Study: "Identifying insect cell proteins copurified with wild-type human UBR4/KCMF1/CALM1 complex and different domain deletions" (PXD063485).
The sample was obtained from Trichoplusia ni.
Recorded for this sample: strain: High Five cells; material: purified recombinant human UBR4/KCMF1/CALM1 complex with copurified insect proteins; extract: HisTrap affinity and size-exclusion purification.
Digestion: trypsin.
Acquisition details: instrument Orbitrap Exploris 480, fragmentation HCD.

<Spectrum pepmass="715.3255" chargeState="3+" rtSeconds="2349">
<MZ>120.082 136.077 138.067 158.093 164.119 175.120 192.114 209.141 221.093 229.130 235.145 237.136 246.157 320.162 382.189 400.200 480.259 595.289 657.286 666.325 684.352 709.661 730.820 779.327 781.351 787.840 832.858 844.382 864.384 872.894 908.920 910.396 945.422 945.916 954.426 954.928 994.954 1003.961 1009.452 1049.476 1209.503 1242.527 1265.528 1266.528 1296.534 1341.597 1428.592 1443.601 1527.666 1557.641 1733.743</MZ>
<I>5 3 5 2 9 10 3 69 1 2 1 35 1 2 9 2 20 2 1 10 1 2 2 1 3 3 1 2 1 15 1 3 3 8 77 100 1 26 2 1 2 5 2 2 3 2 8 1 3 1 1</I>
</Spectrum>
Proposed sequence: HVYGLNFSC(+57.02)REDADSFAR
Match probability: 99%
PTMs: carbamidomethylation on C9; Formula: C92H134N28O30S; Precursor error: +0.2 ppm; Matched intensity: 91%; Bonds covered: 14 of 17; Order taken from the database: S8-R10, S15-F16
Matched peaks:
ion	m/z
Imm-F	120.082
Imm-Y	136.077
y1-NH3+	158.093
y1+	175.120
a2+	209.141
int. YG	221.093
y2-NH3+	229.130
b2+	237.136
y2+	246.157
int. VYG	320.162
b3-H2O+	382.189
b3+	400.200
y4+	480.259
y5+	595.289
y11++	657.286
y6+	666.325
b6+	684.352
p-NH3+++	709.661
y12++	730.820
y13-NH3++	779.327
y7+	781.351
y13++	787.840
b14++	832.858
y14++	844.382
y15-NH3++	864.384
y15++	872.894
y8+	910.396
y16-H2O++	945.422
y16-NH3++	945.916
y16++	954.426
y16++ isotope	954.928
y17-H2O++	994.954
y17++	1003.961
y9-NH3+	1049.476
y10-NH3+	1209.503
y11-NH3+	1296.534
y12-NH3+	1443.601
y13-NH3+	1557.641
b15-H2O+	1733.743